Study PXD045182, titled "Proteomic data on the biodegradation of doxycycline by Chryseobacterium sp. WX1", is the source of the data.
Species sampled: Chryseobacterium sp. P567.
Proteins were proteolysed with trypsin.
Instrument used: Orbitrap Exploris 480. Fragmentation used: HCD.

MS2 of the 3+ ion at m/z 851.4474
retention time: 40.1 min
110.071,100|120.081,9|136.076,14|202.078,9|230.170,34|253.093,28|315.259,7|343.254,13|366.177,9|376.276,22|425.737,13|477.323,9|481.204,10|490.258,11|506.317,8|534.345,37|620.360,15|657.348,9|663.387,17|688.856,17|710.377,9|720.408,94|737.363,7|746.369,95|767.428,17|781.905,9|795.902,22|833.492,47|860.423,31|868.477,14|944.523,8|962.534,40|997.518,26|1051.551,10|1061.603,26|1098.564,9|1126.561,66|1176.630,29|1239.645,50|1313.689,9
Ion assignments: 110.07 is immonium H, 120.08 is immonium F, 136.08 is immonium Y, 230.17 is cleaved tag, 253.09 is int HD, 315.26 is a1, 343.25 is b1, 366.18 is int LHD, 376.28 is y1, 477.32 is y2, 481.20 is int HDVE, 506.32 is b2, 534.35 is y3, 620.36 is b3, 657.35 is y10^2, 663.39 is y4, 688.86 is b9^2, 720.41 is y5, 737.36 is b10-18^2, 746.37 is b10^2, 767.43 is b4, 795.90 is b11^2, 833.49 is y6, 860.42 is b12^2, 868.48 is b5, 944.52 is y7-18, 962.53 is y7, 997.52 is b6, 1061.60 is y8, 1098.56 is a7, 1126.56 is b7, 1176.63 is y9, 1239.65 is b8, 1313.69 is y10
Suggested sequence: [TMT6plex]-IYNFTEELHDVEIGEGTK[TMT6plex]
P(correct): 0.99
Mods: a TMT 6/10/11-plex tag on the N-terminus and a TMT 6/10/11-plex tag on K18
Chemical formula: C109[13C]8H180N24[15N]2O37
Calculated monoisotopic mass: 2551.3212 Da
Precursor mass error: -0.3 ppm
Matched intensity: 94%
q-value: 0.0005
Residues whose order the peaks leave open: none